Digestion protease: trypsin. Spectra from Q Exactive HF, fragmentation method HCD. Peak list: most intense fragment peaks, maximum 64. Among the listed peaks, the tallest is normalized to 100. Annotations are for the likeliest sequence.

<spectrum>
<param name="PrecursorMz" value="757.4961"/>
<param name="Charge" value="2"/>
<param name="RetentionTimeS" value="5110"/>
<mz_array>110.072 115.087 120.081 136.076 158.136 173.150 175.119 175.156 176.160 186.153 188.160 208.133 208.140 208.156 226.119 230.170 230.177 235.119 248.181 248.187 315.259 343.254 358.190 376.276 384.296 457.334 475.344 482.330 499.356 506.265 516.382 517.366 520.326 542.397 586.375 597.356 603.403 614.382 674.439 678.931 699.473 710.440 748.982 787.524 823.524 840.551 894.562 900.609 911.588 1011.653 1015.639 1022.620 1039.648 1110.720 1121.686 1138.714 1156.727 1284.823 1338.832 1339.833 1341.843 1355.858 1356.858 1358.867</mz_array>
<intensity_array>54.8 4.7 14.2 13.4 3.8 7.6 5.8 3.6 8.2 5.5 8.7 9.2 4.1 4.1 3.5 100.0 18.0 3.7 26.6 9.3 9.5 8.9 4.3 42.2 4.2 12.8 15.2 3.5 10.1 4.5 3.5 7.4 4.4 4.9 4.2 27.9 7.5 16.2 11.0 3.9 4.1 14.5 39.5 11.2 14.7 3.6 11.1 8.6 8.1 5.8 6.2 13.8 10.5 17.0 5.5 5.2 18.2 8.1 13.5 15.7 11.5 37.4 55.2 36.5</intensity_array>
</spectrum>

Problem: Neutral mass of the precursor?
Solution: The calculation (m/z − 1.00728) × 2 returns 1512.978 Da.

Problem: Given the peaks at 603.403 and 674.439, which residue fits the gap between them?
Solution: A difference of 71.036 is observed; it matches alanine (A), residue mass 71.037.

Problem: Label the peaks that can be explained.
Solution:
ion	m/z
y1	376.276
y2	475.344
y3	603.403
y4	674.439
y5	787.524
y6	900.609
y7	1015.639
y8^2+	586.375
b1	343.254
b2	499.356
b3	614.382
b5	840.551
b6	911.588
b7	1039.648
b7^2+	520.326
b8	1138.714
y2-H2O	457.334
b2-NH3	482.330
b3-NH3	597.356
b4-NH3	710.440
b5-NH3	823.524
b6-NH3	894.562
b7-NH3	1022.620
b8-NH3	1121.686
a1	315.259
a7	1011.653
a8	1110.720
parent-NH3^2+	748.982
intact tag	230.170

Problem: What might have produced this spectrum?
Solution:
  [TMT6plex]-IRDILAQVK[TMT6plex] (firm, 99%)